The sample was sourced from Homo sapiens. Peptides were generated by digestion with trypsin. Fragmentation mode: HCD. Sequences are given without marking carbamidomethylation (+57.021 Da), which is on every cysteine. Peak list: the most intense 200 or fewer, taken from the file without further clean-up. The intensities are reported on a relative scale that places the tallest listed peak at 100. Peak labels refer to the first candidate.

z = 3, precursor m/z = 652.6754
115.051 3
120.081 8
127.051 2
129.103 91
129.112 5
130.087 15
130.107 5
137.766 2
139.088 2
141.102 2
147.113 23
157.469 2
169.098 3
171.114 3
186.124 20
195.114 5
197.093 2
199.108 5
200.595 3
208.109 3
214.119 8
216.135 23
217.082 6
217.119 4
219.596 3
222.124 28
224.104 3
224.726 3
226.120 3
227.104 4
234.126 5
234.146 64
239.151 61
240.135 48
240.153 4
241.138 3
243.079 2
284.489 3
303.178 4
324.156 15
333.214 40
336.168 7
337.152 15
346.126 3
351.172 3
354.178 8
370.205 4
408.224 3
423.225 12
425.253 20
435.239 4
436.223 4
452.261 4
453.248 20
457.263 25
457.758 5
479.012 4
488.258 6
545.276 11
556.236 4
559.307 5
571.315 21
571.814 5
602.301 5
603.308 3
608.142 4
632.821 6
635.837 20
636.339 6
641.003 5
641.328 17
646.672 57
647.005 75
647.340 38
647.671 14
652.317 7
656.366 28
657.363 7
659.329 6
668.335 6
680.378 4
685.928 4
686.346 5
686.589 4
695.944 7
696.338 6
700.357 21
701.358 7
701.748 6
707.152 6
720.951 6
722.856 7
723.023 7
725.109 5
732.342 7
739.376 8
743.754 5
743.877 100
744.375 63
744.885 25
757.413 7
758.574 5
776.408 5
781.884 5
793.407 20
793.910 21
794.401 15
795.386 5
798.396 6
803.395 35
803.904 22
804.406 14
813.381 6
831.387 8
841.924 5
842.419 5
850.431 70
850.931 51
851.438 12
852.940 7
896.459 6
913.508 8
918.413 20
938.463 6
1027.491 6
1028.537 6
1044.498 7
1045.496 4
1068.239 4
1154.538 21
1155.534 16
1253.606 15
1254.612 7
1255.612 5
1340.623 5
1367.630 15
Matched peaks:
m/z 120.081: b2-18^2
m/z 129.103: y1-18
m/z 130.087: y1-17
m/z 130.107: y1-18 iso1
m/z 147.113: y1
m/z 171.114: internal-TP-28
m/z 186.124: internal-NV-28
m/z 195.114: internal-PP
m/z 199.108: internal-TP
m/z 214.119: internal-NV
m/z 216.135: y2-18
m/z 217.082: internal-SE
m/z 217.119: y2-17
m/z 227.104: internal-PE
m/z 234.146: y2
m/z 239.151: b2-18
m/z 240.135: b2-17
m/z 240.153: b2-18 iso1
m/z 241.138: b2-17 iso1
m/z 324.156: internal-PPE
m/z 333.214: y3
m/z 346.126: internal-SEE
m/z 354.178: b3-17
m/z 370.205: y7-18^2
m/z 423.225: internal-PPEV
m/z 452.261: b4-18
m/z 453.248: b4-17
m/z 457.263: y8^2
m/z 559.307: y5
m/z 571.315: y10^2
m/z 571.814: y10^2 iso1
m/z 635.837: y11^2
m/z 636.339: y11^2 iso1
m/z 646.672: precursor-18^3
m/z 647.005: precursor-17^3
m/z 647.340: precursor-17^3 iso1
m/z 647.671: precursor-17^3 iso2
m/z 656.366: y6
m/z 657.363: y6 iso1
m/z 668.335: b6-18
m/z 686.346: b6
m/z 700.357: y12^2
m/z 739.376: b13-17^2
m/z 743.877: y13^2
m/z 744.375: y13^2 iso1
m/z 757.413: y7
m/z 793.407: y14^2
m/z 793.910: y14^2 iso1
m/z 803.395: b14-18^2
m/z 841.924: y15-17^2
m/z 842.419: y15-17^2 iso1
m/z 850.431: y15^2
m/z 850.931: y15^2 iso1
m/z 851.438: y15^2 iso2
m/z 852.940: b15-18^2
m/z 896.459: b16-18^2
m/z 913.508: y8
m/z 1028.537: y9
First choice: QKNVSEELDRTPPEVSK [firm]
Modifications: none
Theoretical neutral mass: 1954.9960 Da
Bonds covered: 14 of 16
Neutral mass: 1955.004 Da
Order not shown by the fragments: Q1-K2, P13-E14